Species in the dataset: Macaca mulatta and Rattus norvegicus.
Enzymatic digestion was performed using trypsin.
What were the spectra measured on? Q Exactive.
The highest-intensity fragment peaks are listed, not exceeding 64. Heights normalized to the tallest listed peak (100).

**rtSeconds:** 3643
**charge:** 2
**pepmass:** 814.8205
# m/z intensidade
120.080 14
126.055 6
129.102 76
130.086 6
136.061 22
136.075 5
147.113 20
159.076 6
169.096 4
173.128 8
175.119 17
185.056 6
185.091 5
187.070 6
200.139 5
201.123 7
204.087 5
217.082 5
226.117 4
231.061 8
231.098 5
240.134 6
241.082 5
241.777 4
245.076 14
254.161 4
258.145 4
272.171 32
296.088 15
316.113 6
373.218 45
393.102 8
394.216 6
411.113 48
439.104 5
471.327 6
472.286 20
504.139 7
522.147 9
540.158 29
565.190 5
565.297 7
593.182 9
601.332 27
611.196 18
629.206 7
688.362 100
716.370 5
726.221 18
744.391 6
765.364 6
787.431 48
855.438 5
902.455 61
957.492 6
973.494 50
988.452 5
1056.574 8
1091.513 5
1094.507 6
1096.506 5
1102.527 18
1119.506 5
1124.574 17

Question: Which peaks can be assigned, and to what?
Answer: 175.119 (y1 +R), 272.171 (y2 +P), 373.218 (y3 +T), 472.286 (y4 +V), 601.332 (y5 +E), 688.362 (y6 +S), 787.431 (y7 +V), 394.216 (y7 2+), 902.455 (y8 +D), 973.494 (y9 +A), 1102.527 (y10 +E), 254.161 (y2-H2O), 629.206 (b6-H3PO4), 159.076 (internal-AD-CO), 173.128 (internal-VT-CO), 187.070 (internal-AD), 201.123 (internal-VT), 217.082 (internal-SE), 231.061 (internal-DD), 245.076 (internal-DE), 316.113 (internal-DEA)

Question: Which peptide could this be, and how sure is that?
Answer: ES[+79.9663]DDEADVSEVTPR - firm, 99%

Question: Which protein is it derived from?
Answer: NADH dehydrogenase [ubiquinone] flavoprotein 3, mitochondrial isoform a (NDUFV3, H9FUU3, Macaca mulatta), residues 163 to 176 (shared; other genes: 1).